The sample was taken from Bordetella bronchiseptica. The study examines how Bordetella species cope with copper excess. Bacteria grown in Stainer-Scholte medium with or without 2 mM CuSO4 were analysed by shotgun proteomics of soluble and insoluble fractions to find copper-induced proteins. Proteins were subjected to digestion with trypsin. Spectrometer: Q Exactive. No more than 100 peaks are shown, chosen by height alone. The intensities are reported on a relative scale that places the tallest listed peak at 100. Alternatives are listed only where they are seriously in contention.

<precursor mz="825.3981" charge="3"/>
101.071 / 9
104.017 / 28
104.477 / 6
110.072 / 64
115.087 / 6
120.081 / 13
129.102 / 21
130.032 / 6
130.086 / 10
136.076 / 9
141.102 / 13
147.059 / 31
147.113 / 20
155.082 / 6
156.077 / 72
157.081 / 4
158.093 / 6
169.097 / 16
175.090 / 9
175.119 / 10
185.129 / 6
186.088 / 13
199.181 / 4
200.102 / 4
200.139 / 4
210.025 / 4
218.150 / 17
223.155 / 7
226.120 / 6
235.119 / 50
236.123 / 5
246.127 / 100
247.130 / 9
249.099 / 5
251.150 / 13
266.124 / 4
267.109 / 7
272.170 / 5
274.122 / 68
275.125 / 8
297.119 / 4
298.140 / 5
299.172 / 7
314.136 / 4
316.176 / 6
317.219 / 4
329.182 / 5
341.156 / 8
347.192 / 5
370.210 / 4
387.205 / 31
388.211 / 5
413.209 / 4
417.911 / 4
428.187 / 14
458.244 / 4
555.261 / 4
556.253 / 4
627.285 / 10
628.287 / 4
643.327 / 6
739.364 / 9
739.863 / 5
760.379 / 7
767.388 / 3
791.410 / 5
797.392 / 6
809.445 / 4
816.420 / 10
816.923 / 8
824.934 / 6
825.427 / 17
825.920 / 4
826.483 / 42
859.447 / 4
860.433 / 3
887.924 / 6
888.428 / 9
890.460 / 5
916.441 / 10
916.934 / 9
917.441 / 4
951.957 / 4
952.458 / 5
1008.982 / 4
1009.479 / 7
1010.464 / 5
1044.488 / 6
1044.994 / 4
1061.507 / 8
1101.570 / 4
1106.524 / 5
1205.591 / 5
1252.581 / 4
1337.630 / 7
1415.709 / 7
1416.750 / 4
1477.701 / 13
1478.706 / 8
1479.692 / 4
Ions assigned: Imm-Q (101.071) | Imm-H (110.072) | internal PA-CO (141.102) | a1+ (147.059) | internal GP (155.082) | y1+ (156.077) | y1+ isotope (157.081) | internal AN-CO (158.093) | internal PA (169.097) | internal LA (185.129) | internal AN (186.088) | internal AQ (200.102) | internal AGP (226.120) | a2+ (246.127) | a2+ isotope (247.130) | y2-H2O+ (266.124) | y2-NH3+ (267.109) | b2+ (274.122) | b2+ isotope (275.125) | internal PAE (298.140) | internal LAN (299.172) | internal EPS (314.136) | y3+ (341.156) | internal LANA (370.210) | b3+ (387.205) | b3+ isotope (388.211) | y4+ (428.187) | b4+ (458.244) | b5-NH3+ (555.261) | y5+ (556.253) | y6+ (627.285) | y6+ isotope (628.287) | b6+ (643.327) | y14++ (739.364) | y14++ isotope (739.863) | y23+++ (767.388) | b8+ (797.392) | y17++ (887.924) | y17++ isotope (888.428) | y18++ (916.441) | y19++ (951.957) | y19++ isotope (952.458) | y20++ (1008.982) | y10+ (1009.479) | y21++ (1044.488) | y21++ isotope (1044.994) | y14+ (1477.701) | y14+ isotope (1478.706)
Ranking:
1. C(+71.04)VLANAGPAEPSQRPDAVAQSGQH: favoured, 70%
2. another sequence or form: outside chance, 30%
Precursor neutral mass: 2473.172 Da